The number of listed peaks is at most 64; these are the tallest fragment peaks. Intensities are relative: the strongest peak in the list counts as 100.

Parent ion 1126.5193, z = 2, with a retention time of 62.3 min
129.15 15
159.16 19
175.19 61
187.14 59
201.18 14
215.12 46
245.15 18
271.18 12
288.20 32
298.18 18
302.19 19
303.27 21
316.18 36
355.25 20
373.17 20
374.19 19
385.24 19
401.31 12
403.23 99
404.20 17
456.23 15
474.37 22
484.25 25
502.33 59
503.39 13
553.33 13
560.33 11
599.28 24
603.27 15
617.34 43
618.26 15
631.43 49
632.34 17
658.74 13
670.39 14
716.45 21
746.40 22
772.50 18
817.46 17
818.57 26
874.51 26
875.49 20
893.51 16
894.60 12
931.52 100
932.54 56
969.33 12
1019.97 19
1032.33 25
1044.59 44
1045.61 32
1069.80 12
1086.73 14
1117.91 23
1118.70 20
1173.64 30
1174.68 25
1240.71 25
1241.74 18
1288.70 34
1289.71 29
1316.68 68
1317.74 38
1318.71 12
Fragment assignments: y1 +R 175.19 | y2 +K 303.27 | y4 +QA 502.33 | y5 +E 631.43 | y6 +D 746.40 | y8 +GA 874.51 | y9 +G 931.52 | y10 +L 1044.59 | y11 +E 1173.64 | y12 +D 1288.70 | y15++ +VTF 818.57 | b2 +DV 215.12 | b3 +T 316.18 | b4 +G 373.17 | b6 +ED 617.34 | b7 +V 716.45 | b3-H2O 298.18 | b4-H2O 355.25 | b5-H2O 484.25 | b6-H2O 599.28 | a2 187.14 | a3 288.20 | a5 474.37 | b8 or y7 817.46 | y4 M+1 503.39 | b6 M+1 618.26 | y5 M+1 632.34 | y9 M+1 932.54 | y10 M+1 1045.61 | y11 M+1 1174.68 | y12 M+1 1289.71
Top hit: DVTGEDVTFDELGGADEQAKR [near certain]
Modifications: none | Chemical formula: C93H146N26O39 | Error: -0.0 ppm | Source protein: Propionyl-CoA carboxylase beta chain (MSMEG_6391, A0R616) | Position in protein: 200-220 | Taxon: Mycolicibacterium smegmatis | Observed mass: 2251.024 Da | Order taken from the database: D1-V2, E5-D6, T8-F9, G14-A15, Q18-A19

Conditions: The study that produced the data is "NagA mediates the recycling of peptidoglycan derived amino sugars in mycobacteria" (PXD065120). Source species: Mycolicibacterium smegmatis. Protease used: trypsin. The mass spectrometer was Orbitrap Fusion. Fragments were measured at unit resolution, so match them within 0.5 m/z.